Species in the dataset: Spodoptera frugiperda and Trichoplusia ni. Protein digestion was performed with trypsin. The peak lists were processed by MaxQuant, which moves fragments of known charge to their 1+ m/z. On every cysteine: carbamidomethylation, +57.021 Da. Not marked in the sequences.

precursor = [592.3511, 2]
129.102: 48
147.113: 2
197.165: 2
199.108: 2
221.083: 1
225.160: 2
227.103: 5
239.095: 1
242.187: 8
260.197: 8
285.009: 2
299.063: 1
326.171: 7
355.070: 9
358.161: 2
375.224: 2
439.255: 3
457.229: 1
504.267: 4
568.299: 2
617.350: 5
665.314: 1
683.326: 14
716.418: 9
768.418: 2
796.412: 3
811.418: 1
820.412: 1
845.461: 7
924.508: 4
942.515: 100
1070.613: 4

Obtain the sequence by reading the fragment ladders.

The precursor ion (m/z 592.3511, charge 2+) has a neutral mass of 1182.688 Da.

y ions in order from the C-terminus, measured from water plus a proton (19.018):
y1 147.113: +128.095 = K
y2 260.197: +113.084 = L/I
y3 375.224: +115.027 = D
y4 504.267: +129.043 = E
y5 617.350: +113.083 = L/I
y6 716.418: +99.068 = V
y7 845.461: +129.043 = E
y8 942.515: +97.054 = P
y9 1070.613: +128.098 = K
Beyond the last y ion, up to the whole peptide (MH+): 113.08 = L/I

b ions, from the N-terminus, starting at a proton (1.007):
b2 242.187: +241.180 = a gap, perhaps K + L/I
b(n) 924.508: +682.321 = a stretch that the mass alone does not identify
Going from the last b ion to the whole peptide (MH+ minus water): 241.18 = a gap, perhaps K + L/I

The matched peptide is LKPEVLEDLK, calculated mass 1182.686 Da. These steps cannot tell L from I.

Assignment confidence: 99%
Identified fragments:
mz,ion
147.113,y1
260.197,y2
375.224,y3
504.267,y4
617.350,y5
716.418,y6
845.461,y7
942.515,y8
1070.613,y9
242.187,b2
924.508,b8
129.102,y1-H2O
225.160,b2-NH3
199.108,internal PE-CO
227.103,internal PE
326.171,internal PEV
358.161,internal LED
439.255,internal PEVL
457.229,internal VLED
568.299,internal PEVLE
683.326,internal PEVLED